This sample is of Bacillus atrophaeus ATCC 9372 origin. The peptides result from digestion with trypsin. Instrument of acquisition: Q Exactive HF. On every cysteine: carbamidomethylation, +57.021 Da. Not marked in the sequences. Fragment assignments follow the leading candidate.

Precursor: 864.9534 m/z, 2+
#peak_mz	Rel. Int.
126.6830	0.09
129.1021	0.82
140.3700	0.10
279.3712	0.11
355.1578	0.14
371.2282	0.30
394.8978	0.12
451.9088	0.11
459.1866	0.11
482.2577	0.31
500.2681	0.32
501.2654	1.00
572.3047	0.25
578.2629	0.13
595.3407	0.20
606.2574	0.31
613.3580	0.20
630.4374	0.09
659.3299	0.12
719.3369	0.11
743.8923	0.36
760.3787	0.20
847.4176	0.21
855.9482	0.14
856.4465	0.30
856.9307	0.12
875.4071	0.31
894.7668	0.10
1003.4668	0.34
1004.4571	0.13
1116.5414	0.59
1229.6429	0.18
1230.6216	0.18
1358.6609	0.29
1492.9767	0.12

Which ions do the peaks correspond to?
* 501.2654 = y4
* 572.3047 = y5 +A
* 659.3299 = y6 +S
* 760.3787 = y7 +T
* 875.4071 = y8 +D
* 1003.4668 = y9 +Q
* 1116.5414 = y10 +L
* 1229.6429 = y11 +I
* 1358.6609 = y12 +E
* 743.8923 = y13++ +K
* 371.2282 = b3 +ELK
* 500.2681 = b4 +E
* 613.3580 = b5 +I
* 129.1021 = y1-H2O
* 482.2577 = b4-H2O
* 595.3407 = b5-H2O
* 855.9482 = p-H2O++
* 856.4465 = p-NH3++
* 355.1578 = int PQE

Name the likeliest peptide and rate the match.
ELKEILQDTSAPQEK
Match confidence: 99%

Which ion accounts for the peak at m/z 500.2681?
The ion observed at m/z 500.2681 is b4. It represents the first 4 residues (ELKE), charge 1+.

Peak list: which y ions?
y4, y5, y6, y7, y8, y9, y10, y11, y12 and y13.